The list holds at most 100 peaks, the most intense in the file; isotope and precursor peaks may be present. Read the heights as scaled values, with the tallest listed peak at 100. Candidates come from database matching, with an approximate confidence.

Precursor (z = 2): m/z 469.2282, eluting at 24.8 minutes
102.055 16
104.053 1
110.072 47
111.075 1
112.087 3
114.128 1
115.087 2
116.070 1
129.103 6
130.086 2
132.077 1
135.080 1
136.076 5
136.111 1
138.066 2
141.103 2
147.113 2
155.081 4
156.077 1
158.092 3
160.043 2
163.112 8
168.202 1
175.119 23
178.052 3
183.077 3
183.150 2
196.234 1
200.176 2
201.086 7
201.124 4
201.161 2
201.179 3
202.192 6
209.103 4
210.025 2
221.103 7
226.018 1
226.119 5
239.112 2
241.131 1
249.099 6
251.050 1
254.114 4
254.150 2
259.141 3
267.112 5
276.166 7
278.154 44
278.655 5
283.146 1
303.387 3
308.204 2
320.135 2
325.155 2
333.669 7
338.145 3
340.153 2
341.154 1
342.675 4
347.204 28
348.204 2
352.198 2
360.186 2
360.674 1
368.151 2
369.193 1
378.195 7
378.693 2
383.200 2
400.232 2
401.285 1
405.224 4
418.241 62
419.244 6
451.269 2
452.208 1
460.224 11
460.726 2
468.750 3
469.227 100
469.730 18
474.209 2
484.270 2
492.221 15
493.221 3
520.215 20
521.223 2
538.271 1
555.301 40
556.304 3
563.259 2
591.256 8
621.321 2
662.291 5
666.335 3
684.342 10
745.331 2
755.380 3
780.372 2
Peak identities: [(469.227, "precursor++"), (418.241, "y4"), (110.072, "imm H"), (278.154, "y5++"), (555.301, "y5"), (347.204, "y3"), (175.119, "y1"), (520.215, "b5"), (469.730, "precursor++ iso1"), (102.055, "imm E"), (492.221, "a5"), (460.224, "precursor-H2O++"), (684.342, "y6"), (591.256, "b6"), (378.195, "y7++"), (276.166, "y2"), (333.669, "y6-H2O++"), (201.086, "internal AE"), (419.244, "y4 iso1"), (662.291, "b7"), (226.119, "a3"), (278.655, "y5++ iso1"), (342.675, "y6++"), (254.114, "b3"), (155.081, "a2"), (209.103, "internal HA"), (112.087, "imm R-NH3"), (158.092, "y1-NH3"), (556.304, "y5 iso1"), (259.141, "y2-NH3"), (183.077, "b2"), (338.145, "internal AEH"), (666.335, "y6-H2O"), (493.221, "a5 iso1"), (755.380, "y7"), (745.331, "b8-H2O"), (460.726, "precursor-H2O++ iso1"), (563.259, "a6"), (378.693, "y7++ iso1"), (348.204, "y3 iso1"), (521.223, "b5 iso1"), (320.135, "internal AEH-H2O"), (400.232, "y4-H2O"), (538.271, "y5-NH3"), (111.075, "imm H iso1")]
Shortlist:
1. [-17.0265]-QAAEHAATR (99%)
PTMs: cyclisation to pyroglutamate on the N-terminus
Formula: C38H60N14O14
Error: +0.5 ppm
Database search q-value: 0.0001
Measured neutral mass: 936.442 Da
Stretches of unproven order: Q1-A2

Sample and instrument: Peptides were produced with trypsin as the protease. Note that the data were acquired on Q Exactive with HCD fragmentation.